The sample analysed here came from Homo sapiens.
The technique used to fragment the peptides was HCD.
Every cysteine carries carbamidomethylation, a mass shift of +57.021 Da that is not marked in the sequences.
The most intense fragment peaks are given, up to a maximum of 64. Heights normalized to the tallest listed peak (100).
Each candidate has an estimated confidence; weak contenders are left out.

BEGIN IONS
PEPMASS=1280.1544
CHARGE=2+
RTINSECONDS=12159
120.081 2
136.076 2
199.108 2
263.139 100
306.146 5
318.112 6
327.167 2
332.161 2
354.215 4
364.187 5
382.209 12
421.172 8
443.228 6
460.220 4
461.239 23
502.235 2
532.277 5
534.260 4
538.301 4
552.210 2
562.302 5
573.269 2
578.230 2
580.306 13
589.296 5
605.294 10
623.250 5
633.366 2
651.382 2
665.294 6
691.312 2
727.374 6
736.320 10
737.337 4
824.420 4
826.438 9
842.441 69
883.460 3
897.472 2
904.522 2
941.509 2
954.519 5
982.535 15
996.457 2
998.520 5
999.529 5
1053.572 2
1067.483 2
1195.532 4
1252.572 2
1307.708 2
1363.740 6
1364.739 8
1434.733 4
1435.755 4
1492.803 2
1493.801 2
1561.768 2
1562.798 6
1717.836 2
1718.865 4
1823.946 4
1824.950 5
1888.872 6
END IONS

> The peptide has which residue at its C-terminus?
That is phenylalanine (F).

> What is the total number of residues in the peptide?
Length: 27 residues.

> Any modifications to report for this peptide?
No.

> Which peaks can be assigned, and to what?
y2 +PF: 263.139
y3 +T: 364.187
y4 +P: 461.239
y5 +A: 532.277
y6 +G: 589.296
y9 +PGV: 842.441
y10 +V: 941.509
y11 +G: 998.520
y15: 1364.739
y17 +GA: 1492.803
y20 +PYA: 1823.946
b3 +MDA: 318.112
b5 +YA: 552.210
b6 +L: 665.294
b7 +A: 736.320
b9 +PY: 996.457
b10 +A: 1067.483
b12 +GA: 1195.532
b13 +G: 1252.572
b16 +PLV: 1561.768
b18 +GV: 1717.836
y4-H2O: 443.228
y8-H2O: 727.374
y9-H2O: 824.420
PT internal: 199.108
AYA internal: 306.146
GAPT internal: 327.167
APY internal: 332.161
PGVGA internal: 382.209
DAYA internal: 421.172
PYAGA internal: 460.220
immonium F: 120.081
immonium Y: 136.076
y11 isotope: 999.529
y17 isotope: 1493.801
y20 isotope: 1824.950

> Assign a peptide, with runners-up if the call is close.
1) MDAYALAPYAGAGPLVGVPGVGAPTPF [99%]